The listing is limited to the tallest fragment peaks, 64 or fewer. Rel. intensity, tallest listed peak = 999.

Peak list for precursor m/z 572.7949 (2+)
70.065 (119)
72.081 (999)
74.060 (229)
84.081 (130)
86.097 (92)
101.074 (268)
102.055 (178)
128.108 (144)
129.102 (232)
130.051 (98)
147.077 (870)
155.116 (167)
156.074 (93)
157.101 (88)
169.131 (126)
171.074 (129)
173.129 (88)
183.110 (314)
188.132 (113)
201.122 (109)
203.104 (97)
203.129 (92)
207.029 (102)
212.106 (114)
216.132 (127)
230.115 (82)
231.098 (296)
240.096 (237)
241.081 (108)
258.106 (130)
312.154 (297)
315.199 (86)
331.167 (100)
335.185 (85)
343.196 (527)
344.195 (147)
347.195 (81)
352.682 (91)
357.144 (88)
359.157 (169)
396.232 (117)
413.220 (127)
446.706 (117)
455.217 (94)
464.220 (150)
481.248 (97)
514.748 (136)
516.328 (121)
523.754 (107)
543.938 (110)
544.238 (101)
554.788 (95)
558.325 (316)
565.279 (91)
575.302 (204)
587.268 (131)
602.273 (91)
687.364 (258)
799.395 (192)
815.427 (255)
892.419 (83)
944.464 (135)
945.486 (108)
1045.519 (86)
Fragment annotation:
ion	m/z
Imm-P	70.065
Imm-V	72.081
Imm-T	74.060
Imm-K-NH3	84.081
Imm-E	102.055
y1-NH3	130.051
y1	147.077
a2	173.129
b2-H2O	183.110
b2	201.122
internal-TE-CO	203.104
internal-EQ-CO	230.115
internal-TE	231.098
internal-EQ-H2O	240.096
internal-EQ	258.106
b3-H2O	312.154
y6-H2O²⁺	335.185
y3	343.196
internal-TEQ	359.157
y8-NH3²⁺	464.220
y9-NH3²⁺	514.748
y5	558.325
b5	587.268
y6	687.364
y7	815.427
y8	944.464
y9	1045.519
Matches:
  VTEQESKPVQ (0.99)
Chemical formula: C48H81N13O19 | Precursor error: -1.7 ppm | Explained intensity: 59% | Backbone bonds with an ion: 7 of 9 | Specificity: one end was not made by the enzyme

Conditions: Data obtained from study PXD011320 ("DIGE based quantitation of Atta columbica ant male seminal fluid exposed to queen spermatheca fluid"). The study asks which protein-level interactions mediate sperm competition and sperm preservation in the leaf-cutting ant Atta colombica. Pooled male seminal fluid was either kept un-inseminated or artificially inseminated into virgin queens and recovered from the spermatheca after 30 min or 12 h (4 biological replicates each), and compared by 2D DIGE. Differentially abundant gel spots were excised and identified by LC-MS/MS. Acetone-precipitated proteins separated by Cy-dye 2D DIGE; differential spots excised from silver-stained gels, in-gel trypsin digested, analysed on an Agilent 6550 Q-TOF with HPLC-Chip C18, 20 min gradient. The digesting enzyme was trypsin. The peptides were measured on 6550 iFunnel Q-TOF LC/MS.